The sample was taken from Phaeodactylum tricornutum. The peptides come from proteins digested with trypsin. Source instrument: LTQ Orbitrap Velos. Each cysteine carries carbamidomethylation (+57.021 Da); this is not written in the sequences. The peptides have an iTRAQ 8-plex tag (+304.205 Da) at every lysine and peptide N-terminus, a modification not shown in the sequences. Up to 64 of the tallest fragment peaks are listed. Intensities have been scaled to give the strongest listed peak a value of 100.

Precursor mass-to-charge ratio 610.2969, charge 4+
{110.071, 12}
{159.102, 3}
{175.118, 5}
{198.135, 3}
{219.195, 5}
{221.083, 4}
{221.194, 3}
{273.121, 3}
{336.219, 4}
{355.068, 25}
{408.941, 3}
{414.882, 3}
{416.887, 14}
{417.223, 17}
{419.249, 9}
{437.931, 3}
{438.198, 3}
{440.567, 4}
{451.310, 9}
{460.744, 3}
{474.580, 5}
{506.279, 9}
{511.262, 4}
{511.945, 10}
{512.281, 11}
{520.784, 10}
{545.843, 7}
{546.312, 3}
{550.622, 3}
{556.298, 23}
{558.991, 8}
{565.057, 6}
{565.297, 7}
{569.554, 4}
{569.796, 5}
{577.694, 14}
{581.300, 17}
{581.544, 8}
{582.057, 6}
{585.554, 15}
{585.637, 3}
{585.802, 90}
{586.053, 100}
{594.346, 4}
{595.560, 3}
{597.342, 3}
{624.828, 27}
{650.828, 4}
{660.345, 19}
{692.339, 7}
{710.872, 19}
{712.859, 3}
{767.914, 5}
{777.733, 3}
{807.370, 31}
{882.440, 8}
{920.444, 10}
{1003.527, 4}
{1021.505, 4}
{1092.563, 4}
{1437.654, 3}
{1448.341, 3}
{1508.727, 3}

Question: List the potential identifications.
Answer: NSADDLTAHAGNES[Phospho]ILNRR (prob. 99%)

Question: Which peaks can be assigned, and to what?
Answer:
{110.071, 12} [immonium H]
{159.102, 3} [none]
{175.118, 5} [y1]
{198.135, 3} [none]
{219.195, 5} [none]
{221.083, 4} [none]
{221.194, 3} [none]
{273.121, 3} [none]
{336.219, 4} [y5^2]
{355.068, 25} [none]
{408.941, 3} [none]
{414.882, 3} [none]
{416.887, 14} [none]
{417.223, 17} [none]
{419.249, 9} [b1]
{437.931, 3} [none]
{438.198, 3} [none]
{440.567, 4} [none]
{451.310, 9} [none]
{460.744, 3} [none]
{474.580, 5} [none]
{506.279, 9} [b2]
{511.262, 4} [none]
{511.945, 10} [none]
{512.281, 11} [none]
{520.784, 10} [y9-H3PO4^2]
{545.843, 7} [none]
{546.312, 3} [none]
{550.622, 3} [none]
{556.298, 23} [y10-H3PO4^2]
{558.991, 8} [none]
{565.057, 6} [none]
{565.297, 7} [none]
{569.554, 4} [none]
{569.796, 5} [none]
{577.694, 14} [none]
{581.300, 17} [none]
{581.544, 8} [none]
{582.057, 6} [none]
{585.554, 15} [none]
{585.637, 3} [none]
{585.802, 90} [prec-H3PO4^4]
{586.053, 100} [prec-H3PO4^4+i]
{594.346, 4} [none]
{595.560, 3} [none]
{597.342, 3} [none]
{624.828, 27} [y11-H3PO4^2]
{650.828, 4} [b10^2]
{660.345, 19} [y12-H3PO4^2]
{692.339, 7} [b4]
{710.872, 19} [y13-H3PO4^2]
{712.859, 3} [none]
{767.914, 5} [none]
{777.733, 3} [none]
{807.370, 31} [b5]
{882.440, 8} [y16-H3PO4^2]
{920.444, 10} [b6]
{1003.527, 4} [none]
{1021.505, 4} [b7]
{1092.563, 4} [b8]
{1437.654, 3} [none]
{1448.341, 3} [none]
{1508.727, 3} [none]